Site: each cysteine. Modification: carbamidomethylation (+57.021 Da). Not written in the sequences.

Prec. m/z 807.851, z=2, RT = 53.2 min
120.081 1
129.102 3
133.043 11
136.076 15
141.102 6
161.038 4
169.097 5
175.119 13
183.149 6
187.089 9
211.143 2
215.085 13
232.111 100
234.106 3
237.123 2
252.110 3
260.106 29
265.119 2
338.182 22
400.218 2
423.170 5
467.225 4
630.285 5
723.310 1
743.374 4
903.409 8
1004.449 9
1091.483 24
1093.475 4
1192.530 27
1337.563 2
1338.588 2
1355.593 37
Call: CVYTSTCLYEYR, secure, 99%
PTMs: only the fixed ones; Molecular formula: C70H103N17O23S2; Theoretical neutral mass: 1613.6854 Da; Matched intensity: 82%; Bond coverage: 10 of 11; Order not shown by the fragments: C1-V2
Fragment annotation:
  133.043 a1
  136.076 immonium Y
  175.119 y1
  232.111 a2
  237.123 YT-CO internal
  260.106 b2
  265.119 YT internal
  338.182 y2
  423.170 b3
  467.225 y3
  630.285 y4
  743.374 y5
  903.409 y6
  1004.449 y7
  1091.483 y8
  1192.530 y9
  1355.593 y10

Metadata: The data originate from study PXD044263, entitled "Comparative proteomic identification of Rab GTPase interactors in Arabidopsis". Sampled organism(s): Arabidopsis thaliana. Sample conditions: strain: Col-0; material: roots; treatment: naphthyl acetic acid; dose: 5 µM; time: 3 days after treatment (17 days growth); medium: 0.3x Murashige and Skoog, 1% sucrose, liquid; extract: anti-GFP co-immunoprecipitation of crosslinked microsomes. Protein digestion was performed with trypsin. Note that the instrument was Q Exactive.